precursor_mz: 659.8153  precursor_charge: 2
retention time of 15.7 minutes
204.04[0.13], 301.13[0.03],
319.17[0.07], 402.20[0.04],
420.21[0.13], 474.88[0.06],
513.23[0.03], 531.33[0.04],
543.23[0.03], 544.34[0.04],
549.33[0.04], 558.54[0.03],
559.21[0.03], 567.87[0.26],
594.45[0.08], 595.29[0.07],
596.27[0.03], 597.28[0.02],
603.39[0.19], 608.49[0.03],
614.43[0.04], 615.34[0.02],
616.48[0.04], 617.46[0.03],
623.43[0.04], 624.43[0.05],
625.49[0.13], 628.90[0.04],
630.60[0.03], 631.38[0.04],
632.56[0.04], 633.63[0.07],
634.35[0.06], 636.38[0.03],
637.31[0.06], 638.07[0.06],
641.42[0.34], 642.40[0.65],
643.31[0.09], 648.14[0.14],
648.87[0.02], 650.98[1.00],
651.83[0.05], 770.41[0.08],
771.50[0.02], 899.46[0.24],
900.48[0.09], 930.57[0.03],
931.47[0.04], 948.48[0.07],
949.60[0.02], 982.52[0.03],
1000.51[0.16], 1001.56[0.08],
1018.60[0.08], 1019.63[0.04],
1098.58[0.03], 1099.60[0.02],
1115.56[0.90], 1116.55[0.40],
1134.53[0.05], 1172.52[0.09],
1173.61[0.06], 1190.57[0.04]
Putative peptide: IAGENREETN(+0.98)GK [0.99]
Mods: deamidation on N10; Chemical formula: C52H87N17O23; Precursor mass error: -0.0 ppm; Backbone bonds with an ion: 9 of 11; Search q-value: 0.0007; Taxon: Clostridioides difficile; Precursor neutral mass: 1317.616 Da; Residues the ladder does not order: G3-E4, N5-R6
Fragment ions: 204.04 y2 | 301.13 y3-H2O | 319.17 y3 | 402.20 y4-H2O | 420.21 y4 | 474.88 y8++ | 531.33 y5-H2O | 549.33 y5 | 567.87 y10++ | 603.39 y11++ | 623.43 b6-H2O | 624.43 b6-NH3 | 641.42 b6 | 650.98 prec-H2O++ | 770.41 b7 | 771.50 b7 M+1 | 899.46 b8 | 900.48 b8 M+1 | 931.47 y8-NH3 | 948.48 y8 | 949.60 y8 M+1 | 982.52 b9-H2O | 1000.51 b9 | 1001.56 b9 M+1 | 1098.58 b10-NH3 | 1099.60 b10-NH3 M+1 | 1115.56 b10 | 1116.55 b10 M+1 | 1134.53 y10 | 1172.52 b11 | 1173.61 b11 M+1

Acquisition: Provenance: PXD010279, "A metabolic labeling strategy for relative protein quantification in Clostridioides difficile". Sampled organism(s): Clostridioides difficile 630. Sample details: strain: 630Δerm; material: cells; extract: cytosolic protein fraction; medium: brain heart infusion (BHI) complex medium; time: late exponential phase; internal standard: 15N-labelled cells grown on 15N-CDCM. The protein sample was treated with trypsin for digestion. Instrument and fragmentation method: LTQ Orbitrap Velos, CID. MS2 resolution: low (0.5 m/z tolerance).